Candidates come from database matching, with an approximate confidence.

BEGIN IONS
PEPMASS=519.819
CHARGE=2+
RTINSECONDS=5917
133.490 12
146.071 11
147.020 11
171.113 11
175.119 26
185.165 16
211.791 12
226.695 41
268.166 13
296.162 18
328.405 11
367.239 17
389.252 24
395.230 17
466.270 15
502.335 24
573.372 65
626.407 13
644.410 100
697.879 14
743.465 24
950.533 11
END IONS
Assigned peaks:
mz,ion
175.12,y1 +R
502.34,y4 +TLL
573.37,y5 +A
743.47,y7 +AV
296.16,b3 +(-17.03)-QLA
466.27,b5 +AV
268.17,a3
Ranking:
#1 (-17.03)-QLAAVATLLR - favoured
#2 (-17.03)-QLAVAATLLR - outside chance
Two adjacent residues could be the other way round.
Observed mass: 1037.623 Da

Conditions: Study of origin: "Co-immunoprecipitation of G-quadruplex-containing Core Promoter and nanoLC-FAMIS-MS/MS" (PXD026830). Source species: Homo sapiens. Sample details: strain: HEK293T; material: nuclear extract; extract: pull-down with biotinylated G4-containing core promoter DNA; treatment: TMPyP4; dose: 20 µM. The protein sample was treated with trypsin for digestion. Acquisition details: instrument Orbitrap Exploris 480, fragmentation HCD.